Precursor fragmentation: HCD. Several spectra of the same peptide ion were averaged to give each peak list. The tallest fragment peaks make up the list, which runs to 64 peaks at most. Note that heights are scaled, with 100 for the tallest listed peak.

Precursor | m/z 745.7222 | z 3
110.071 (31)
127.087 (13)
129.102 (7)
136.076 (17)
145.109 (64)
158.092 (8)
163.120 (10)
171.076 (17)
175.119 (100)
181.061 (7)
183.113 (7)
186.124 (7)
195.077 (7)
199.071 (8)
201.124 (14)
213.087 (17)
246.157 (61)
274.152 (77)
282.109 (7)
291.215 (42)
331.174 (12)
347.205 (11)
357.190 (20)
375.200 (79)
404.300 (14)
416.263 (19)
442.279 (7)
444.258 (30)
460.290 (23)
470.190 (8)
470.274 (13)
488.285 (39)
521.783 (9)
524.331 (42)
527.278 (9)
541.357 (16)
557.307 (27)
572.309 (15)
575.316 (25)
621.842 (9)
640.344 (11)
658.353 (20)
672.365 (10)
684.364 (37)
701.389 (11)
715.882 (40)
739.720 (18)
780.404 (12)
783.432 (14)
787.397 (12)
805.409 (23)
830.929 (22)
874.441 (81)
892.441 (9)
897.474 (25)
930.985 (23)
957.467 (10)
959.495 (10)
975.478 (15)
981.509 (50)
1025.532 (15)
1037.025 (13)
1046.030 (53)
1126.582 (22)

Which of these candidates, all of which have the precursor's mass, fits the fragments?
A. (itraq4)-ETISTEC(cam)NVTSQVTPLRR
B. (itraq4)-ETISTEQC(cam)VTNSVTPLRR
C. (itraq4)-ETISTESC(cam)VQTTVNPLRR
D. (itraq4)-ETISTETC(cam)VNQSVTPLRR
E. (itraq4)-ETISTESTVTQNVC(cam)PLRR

E, sequence (itraq4)-ETISTESTVTQNVC(cam)PLRR. Tally of matched b and y ions: 13 for A, 13 for B, 15 for C, 13 for D and 19 for E.

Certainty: confident
Ion assignments: 175.119 -> y1, 541.357 -> y4, 701.389 -> y5, 521.783 -> y8^2, 572.309 -> y9^2, 621.842 -> y10^2, 672.365 -> y11^2, 715.882 -> y12^2, 780.404 -> y13^2, 830.929 -> y14^2, 874.441 -> y15^2, 930.985 -> y16^2, 981.509 -> y17^2, 274.152 -> b1, 375.200 -> b2, 488.285 -> b3, 575.316 -> b4, 805.409 -> b6, 892.441 -> b7, 158.092 -> y1-17, 524.331 -> y4-17, 684.364 -> y5-17, 783.432 -> y6-17, 897.474 -> y7-17, 1025.532 -> y8-17, 1126.582 -> y9-17, 357.190 -> b2-18, 470.274 -> b3-18, 557.307 -> b4-18, 658.353 -> b5-18, 787.397 -> b6-18, 975.478 -> b8-18, 246.157 -> a1, 347.205 -> a2, 460.290 -> a3, 739.720 -> parent-18^3, 183.113 -> int IS-18, 201.124 -> int IS, 527.278 -> int C(cam)PLR, 145.109 -> whole tag